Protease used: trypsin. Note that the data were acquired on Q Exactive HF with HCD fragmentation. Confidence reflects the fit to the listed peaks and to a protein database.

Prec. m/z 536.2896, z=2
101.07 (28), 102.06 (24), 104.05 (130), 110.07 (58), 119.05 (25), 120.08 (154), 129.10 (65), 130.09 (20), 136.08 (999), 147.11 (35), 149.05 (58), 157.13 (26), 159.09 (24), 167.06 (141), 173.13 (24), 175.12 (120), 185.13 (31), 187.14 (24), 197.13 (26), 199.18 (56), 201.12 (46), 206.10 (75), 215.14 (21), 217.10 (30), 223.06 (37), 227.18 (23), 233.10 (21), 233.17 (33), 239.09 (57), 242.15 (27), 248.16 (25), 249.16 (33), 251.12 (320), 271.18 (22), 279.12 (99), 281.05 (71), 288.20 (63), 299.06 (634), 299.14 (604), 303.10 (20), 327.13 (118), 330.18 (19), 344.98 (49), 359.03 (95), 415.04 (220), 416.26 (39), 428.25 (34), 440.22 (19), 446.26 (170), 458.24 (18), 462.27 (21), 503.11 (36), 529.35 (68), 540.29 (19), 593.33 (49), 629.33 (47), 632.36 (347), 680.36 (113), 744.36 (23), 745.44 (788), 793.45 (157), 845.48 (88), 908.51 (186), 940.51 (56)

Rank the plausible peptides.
{"YYLCLQLR": 0.99}

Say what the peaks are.
136.08 Y immonium, 745.44 y6, 299.14 a2, 632.36 y5, 908.51 y7, 175.12 y1, 327.13 b2, 529.35 y4, 288.20 y2, 416.26 y3, 217.10 int LC, 101.07 Q immonium, 242.15 int LQ, 271.18 y2-NH3, 440.22 b3, 458.24 int LCLQ

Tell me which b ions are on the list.
b2 and b3.

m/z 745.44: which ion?
mz=745.44; ion=y6; description=the last 6 residues (LCLQLR), charge 1+